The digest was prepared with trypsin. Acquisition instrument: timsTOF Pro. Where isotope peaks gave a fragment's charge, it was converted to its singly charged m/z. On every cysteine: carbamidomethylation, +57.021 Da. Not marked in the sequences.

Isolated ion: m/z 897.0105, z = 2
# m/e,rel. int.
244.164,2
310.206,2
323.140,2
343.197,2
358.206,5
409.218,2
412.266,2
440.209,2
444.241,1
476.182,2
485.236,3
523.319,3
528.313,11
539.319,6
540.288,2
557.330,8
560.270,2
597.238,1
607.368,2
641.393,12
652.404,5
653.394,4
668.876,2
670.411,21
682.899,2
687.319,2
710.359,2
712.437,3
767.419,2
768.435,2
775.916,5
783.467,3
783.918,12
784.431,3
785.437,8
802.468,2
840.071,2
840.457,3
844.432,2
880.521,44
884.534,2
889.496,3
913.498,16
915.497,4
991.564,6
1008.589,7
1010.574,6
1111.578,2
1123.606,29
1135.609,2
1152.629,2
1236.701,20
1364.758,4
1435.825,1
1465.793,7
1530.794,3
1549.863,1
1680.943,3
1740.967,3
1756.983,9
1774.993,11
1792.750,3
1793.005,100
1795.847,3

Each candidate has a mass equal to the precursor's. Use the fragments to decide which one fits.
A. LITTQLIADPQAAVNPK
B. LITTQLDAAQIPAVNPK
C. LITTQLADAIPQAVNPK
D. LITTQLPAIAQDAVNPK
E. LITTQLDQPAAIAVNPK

Candidate E. How many b and y ions match? 13 for A, 15 for B, 13 for C, 13 for D and 21 for E.

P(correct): 99%
Fragment ions:
1793.005	p
880.521	y9
1123.606	y11
670.411	b6
1236.701	y12
913.498	b8
783.918	y15++
641.393	y6
528.313	y5
557.330	b5
785.437	b7
1008.589	y10
1465.793	y14
539.319	b5-H2O
991.564	y10-NH3
652.404	b6-H2O
358.206	y3
1364.758	y13
653.394	b6-NH3
712.437	y7
840.457	y16++
783.467	y8
523.319	PAAIAV internal
485.236	QLDQ internal
767.419	b7-H2O
1152.629	b11
343.197	TQL internal
1135.609	b11-NH3
244.164	y2
1549.863	b15
1435.825	b14
444.241	ITTQ internal